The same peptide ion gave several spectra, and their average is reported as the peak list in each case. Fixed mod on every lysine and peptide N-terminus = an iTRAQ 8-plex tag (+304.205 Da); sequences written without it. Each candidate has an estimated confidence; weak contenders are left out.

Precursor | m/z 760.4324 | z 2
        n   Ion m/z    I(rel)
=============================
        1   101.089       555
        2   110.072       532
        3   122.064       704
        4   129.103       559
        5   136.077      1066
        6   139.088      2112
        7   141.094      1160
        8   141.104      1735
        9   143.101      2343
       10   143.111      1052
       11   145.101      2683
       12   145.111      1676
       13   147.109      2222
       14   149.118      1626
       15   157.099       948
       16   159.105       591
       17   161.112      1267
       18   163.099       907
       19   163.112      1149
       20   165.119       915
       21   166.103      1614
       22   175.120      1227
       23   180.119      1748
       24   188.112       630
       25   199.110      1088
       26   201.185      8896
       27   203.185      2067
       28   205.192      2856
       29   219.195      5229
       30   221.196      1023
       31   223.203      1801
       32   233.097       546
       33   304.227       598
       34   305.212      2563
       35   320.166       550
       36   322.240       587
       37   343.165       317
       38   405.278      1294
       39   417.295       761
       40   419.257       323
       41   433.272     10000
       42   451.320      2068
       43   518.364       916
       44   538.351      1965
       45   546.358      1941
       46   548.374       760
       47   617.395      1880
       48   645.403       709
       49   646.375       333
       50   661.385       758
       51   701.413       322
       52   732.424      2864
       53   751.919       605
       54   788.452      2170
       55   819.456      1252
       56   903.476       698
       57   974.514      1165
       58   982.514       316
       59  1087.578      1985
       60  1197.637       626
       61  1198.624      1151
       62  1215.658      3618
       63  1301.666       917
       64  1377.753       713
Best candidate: QLADSYSK
Confidence: high, 99%
Molecular formula: C53[13C]14H110N16[15N]2O21
Matched intensity: 33%
Backbone bonds with an ion: 7 of 7
Species: Escherichia coli
Residues whose order the peaks leave open: none
Matched peaks:
136.077,Y immonium
305.212,intact tag
405.278,a1
433.272,b1
451.320,y1
518.364,a2
538.351,y2
546.358,b2
617.395,b3
701.413,y3
732.424,b4
751.919,prec-17^2
788.452,y4
819.456,b5
903.476,y5
974.514,y6
982.514,b6

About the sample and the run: The sample analysed here came from Escherichia coli. Fragmentation mode: HCD.